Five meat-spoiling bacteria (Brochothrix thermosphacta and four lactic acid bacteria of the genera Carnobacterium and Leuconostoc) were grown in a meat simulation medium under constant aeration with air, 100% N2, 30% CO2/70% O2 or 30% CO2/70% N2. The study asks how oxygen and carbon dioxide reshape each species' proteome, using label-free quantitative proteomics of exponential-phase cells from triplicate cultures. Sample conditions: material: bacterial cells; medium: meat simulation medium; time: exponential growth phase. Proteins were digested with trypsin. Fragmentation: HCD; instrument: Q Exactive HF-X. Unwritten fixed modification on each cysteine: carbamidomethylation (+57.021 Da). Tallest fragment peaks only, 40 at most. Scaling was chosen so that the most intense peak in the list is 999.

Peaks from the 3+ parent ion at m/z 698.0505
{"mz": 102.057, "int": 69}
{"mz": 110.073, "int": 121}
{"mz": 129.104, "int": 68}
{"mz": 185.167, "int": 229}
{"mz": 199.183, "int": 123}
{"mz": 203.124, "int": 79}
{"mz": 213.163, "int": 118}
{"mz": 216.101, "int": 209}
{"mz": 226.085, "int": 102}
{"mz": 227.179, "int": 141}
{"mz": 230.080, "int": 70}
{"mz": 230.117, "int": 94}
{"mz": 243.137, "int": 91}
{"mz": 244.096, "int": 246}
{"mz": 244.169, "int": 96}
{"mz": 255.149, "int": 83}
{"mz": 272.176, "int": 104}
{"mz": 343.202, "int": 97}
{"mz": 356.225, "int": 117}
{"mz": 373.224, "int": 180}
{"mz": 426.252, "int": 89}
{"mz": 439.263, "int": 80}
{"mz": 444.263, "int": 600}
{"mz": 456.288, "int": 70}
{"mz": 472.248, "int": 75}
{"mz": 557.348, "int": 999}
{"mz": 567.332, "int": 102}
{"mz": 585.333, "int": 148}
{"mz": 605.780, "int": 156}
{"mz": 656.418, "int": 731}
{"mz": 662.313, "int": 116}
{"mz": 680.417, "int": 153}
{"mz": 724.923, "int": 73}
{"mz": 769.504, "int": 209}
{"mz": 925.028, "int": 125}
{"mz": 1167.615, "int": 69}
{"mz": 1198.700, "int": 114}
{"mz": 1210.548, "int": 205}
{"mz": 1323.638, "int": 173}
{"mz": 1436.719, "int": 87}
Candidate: NEDTALHLGSGDLLVLATPR
Probability correct: 0.99
Mods: none; Chemical formula: C90H150N26O31; Precursor error: +16.1 ppm; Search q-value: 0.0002; Protein match: Thioesterase (CKN69_10420, A0A2R8A0F6); Position in protein: 13-32
Fragment ions:
102.057	immonium E
110.073	immonium H
185.167	int LV-CO
199.183	int LL-CO
213.163	int LV
216.101	a2
226.085	b2-H2O
227.179	int LL
244.096	b2
255.149	y2-NH3
272.176	y2
373.224	y3
426.252	y4-H2O
444.263	y4
557.348	y5
605.780	b12^2
656.418	y6
724.923	y14^2
769.504	y7
925.028	y18^2
1198.700	y12
1210.548	b12
1323.638	b13
1436.719	b14